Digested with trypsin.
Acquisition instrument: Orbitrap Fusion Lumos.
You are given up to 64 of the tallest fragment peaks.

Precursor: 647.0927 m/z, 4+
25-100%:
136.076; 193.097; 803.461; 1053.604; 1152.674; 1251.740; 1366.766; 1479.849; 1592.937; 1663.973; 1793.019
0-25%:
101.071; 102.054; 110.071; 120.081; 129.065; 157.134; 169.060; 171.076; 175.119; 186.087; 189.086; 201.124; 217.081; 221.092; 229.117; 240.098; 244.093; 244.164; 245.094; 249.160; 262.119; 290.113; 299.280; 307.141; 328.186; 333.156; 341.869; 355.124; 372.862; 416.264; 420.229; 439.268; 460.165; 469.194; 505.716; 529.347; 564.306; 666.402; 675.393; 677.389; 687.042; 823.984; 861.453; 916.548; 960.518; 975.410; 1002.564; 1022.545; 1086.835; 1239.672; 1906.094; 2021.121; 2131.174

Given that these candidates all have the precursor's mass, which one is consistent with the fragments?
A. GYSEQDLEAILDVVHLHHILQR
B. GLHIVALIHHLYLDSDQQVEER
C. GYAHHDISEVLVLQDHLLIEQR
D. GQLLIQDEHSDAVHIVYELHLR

It's A: GYSEQDLEAILDVVHLHHILQR. Matching b and y ions: 17 for A, 1 for B, 3 for C and 3 for D.

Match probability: 99%
Fragment annotation:
| m/z | ion |
|---|---|
| 101.071 | imm. Q |
| 102.054 | imm. E |
| 110.071 | imm. H |
| 136.076 | imm. Y |
| 175.119 | y1 |
| 189.086 | int SE-CO |
| 193.097 | a2 |
| 201.124 | int DL-CO |
| 217.081 | int SE |
| 221.092 | b2 |
| 229.117 | int DL |
| 244.093 | int QD |
| 290.113 | b3-H2O |
| 328.186 | int LDV |
| 416.264 | y3 |
| 460.165 | int SEQD |
| 529.347 | y4 |
| 666.402 | y5 |
| 803.461 | y6 |
| 916.548 | y7 |
| 975.410 | b9-H2O |
| 1053.604 | y8 |
| 1152.674 | y9 |
| 1251.740 | y10 |
| 1366.766 | y11 |
| 1479.849 | y12 |
| 1592.937 | y13 |
| 1663.973 | y14 |
| 1793.019 | y15 |
| 1906.094 | y16 |
| 2021.121 | y17 |
| 2131.174 | y18-H2O |